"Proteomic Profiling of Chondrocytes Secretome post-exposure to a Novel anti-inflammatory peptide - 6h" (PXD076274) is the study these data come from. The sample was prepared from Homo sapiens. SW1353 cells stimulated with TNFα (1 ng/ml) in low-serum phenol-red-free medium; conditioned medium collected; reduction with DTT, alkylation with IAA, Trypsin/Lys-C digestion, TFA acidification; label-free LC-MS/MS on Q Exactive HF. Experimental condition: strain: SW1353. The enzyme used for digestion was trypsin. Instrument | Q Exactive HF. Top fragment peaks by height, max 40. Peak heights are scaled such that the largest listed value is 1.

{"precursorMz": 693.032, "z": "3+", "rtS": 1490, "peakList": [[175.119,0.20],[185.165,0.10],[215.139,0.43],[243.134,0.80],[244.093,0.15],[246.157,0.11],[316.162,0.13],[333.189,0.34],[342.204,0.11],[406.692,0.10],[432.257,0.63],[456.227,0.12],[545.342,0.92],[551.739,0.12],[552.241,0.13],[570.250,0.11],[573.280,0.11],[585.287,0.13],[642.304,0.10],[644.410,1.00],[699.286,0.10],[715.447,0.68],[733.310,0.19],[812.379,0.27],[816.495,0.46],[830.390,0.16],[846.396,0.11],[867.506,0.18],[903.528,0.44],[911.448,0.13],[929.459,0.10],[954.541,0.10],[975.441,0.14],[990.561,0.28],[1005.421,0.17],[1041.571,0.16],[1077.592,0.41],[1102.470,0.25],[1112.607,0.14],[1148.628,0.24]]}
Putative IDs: {"IEVNESGTVASSSTAVIVSAR": "99%"}
Chemical formula: C86H149N25O34 | Calculated monoisotopic mass: 2076.0699 Da | Matched intensity: 77% | Cleavages seen: 16 of 20 | Measured neutral mass: 2076.074 Da | Residues the ladder does not order: I1-E2, N4-E5, S6-T8
Fragment ions: y1+ 175.119, a2+ 215.139, b2+ 243.134, internal NE 244.093, y2+ 246.157, y3-NH3+ 316.162, y3+ 333.189, b3+ 342.204, y4+ 432.257, y5+ 545.342, b5+ 585.287, y6+ 644.410, y7+ 715.447, b8-H2O+ 812.379, y8+ 816.495, b8+ 830.390, y9+ 903.528, b9-H2O+ 911.448, b9+ 929.459, y10+ 990.561, y11+ 1077.592, y12+ 1148.628